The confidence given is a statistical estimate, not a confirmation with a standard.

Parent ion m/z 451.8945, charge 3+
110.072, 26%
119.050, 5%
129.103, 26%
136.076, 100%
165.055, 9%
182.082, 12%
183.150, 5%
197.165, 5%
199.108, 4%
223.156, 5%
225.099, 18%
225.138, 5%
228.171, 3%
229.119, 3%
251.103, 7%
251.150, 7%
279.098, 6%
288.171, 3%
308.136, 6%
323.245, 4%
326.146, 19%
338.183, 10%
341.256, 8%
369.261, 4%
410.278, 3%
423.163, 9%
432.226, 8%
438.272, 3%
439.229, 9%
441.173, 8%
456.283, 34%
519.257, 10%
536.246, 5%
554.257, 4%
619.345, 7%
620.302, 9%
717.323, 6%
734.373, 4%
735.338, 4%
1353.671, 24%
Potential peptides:
1) KVLDYDTSHIY 99%
PTMs: none; Molecular formula: C62H92N14O20; Theoretical neutral mass: 1352.6612 Da; Bond coverage: 8 of 10; Organism: Homo sapiens; Precursor neutral mass: 1352.662 Da; Order taken from the database: K1-V2, H9-I10
Labelled peaks:
immonium H	110.072
immonium Y	136.076
y(1)	182.082
internal HI-CO	223.156
internal SH	225.099
b(2)	228.171
internal LD	229.119
internal DY-CO	251.103
internal HI	251.150
internal DY	279.098
internal TSH-H2O	308.136
b(3)-H2O	323.245
internal TSH	326.146
internal SHI	338.183
b(3)	341.256
y(3)	432.226
b(4)-H2O	438.272
internal TSHI	439.229
internal DTSH	441.173
b(4)	456.283
y(4)	519.257
b(5)	619.345
y(5)	620.302
y(6)-H2O	717.323
b(6)	734.373
y(6)	735.338
parent	1353.671

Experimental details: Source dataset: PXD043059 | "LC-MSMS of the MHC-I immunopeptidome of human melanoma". The material is from Homo sapiens. The sample: extract: MHC class I immunoprecipitated peptides. Digestion enzyme: none used. Instrument used: orbitrap.